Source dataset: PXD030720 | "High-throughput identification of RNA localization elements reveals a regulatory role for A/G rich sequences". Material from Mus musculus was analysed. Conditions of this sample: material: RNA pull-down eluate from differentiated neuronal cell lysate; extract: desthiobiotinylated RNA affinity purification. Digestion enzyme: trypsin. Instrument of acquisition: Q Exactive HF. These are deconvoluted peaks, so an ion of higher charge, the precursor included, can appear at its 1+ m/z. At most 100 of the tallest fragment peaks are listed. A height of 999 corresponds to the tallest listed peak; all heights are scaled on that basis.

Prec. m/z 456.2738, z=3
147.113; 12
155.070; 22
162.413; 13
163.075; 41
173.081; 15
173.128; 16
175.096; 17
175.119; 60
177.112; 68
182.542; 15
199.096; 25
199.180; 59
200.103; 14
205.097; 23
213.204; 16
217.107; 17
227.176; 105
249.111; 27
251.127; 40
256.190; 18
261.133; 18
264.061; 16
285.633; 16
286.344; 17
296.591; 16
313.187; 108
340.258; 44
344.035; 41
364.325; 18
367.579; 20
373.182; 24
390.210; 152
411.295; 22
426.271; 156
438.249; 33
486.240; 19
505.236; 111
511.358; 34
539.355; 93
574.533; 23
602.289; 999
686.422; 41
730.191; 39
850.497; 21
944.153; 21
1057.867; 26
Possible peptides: {"IAQLLLLPDNTR": "confident"}
Chemical formula: C61H107N17O18 | Calculated monoisotopic mass: 1365.7980 Da | Precursor mass error: +1.1 ppm | Backbone bonds with an ion: 7 of 11 | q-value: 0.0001 | Precursor neutral mass: 1365.800 Da
Peak labels:
602.29 y5
426.27 b4
390.21 y3
505.24 y4
313.19 b3
227.18 LL internal
539.36 b5
175.12 y1
199.18 LL-CO internal
340.26 LLL internal
511.36 a5
373.18 y3-NH3
200.10 AQ internal